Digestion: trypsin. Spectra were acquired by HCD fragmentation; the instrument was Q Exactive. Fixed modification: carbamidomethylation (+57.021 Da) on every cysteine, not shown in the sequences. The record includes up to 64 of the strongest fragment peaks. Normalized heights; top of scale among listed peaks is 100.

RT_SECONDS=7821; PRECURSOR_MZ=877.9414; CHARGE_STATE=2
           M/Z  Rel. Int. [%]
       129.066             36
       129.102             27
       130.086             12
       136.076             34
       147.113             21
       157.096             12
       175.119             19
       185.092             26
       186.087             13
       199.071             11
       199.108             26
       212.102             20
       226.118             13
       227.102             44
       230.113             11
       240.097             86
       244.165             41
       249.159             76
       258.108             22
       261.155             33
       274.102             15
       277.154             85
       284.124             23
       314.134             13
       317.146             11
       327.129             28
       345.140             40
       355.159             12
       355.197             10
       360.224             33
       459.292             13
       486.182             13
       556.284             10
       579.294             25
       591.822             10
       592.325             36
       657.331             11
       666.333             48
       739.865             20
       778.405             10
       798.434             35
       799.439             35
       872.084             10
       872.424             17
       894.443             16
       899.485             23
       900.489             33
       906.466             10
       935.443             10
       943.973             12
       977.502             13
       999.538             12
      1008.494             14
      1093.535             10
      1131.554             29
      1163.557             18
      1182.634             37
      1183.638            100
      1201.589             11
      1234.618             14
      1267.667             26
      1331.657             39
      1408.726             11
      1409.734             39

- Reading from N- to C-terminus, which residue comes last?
  Lysine (K).

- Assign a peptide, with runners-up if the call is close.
  LYFPADASQMTAVVNK (near certain)

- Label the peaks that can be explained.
  129.10: y1-H2O
130.09: y1-NH3
136.08: immonium Y
147.11: y1
249.16: a2
258.11: ADA internal
261.16: y2
274.10: DAS internal
277.15: b2
284.12: PAD internal
345.14: ADAS internal
355.16: PADA internal
360.22: y3
459.29: y4
657.33: y13-H2O^2+
666.33: y13^2+
739.87: y14^2+
977.50: y9
1163.56: y11
1234.62: y12
1331.66: y13

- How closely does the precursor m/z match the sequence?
  The m/z calculates to 877.9427, so the error is -1.5 ppm.

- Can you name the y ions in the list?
  y1, y2, y3, y4, y9, y11, y12, y13 and y14.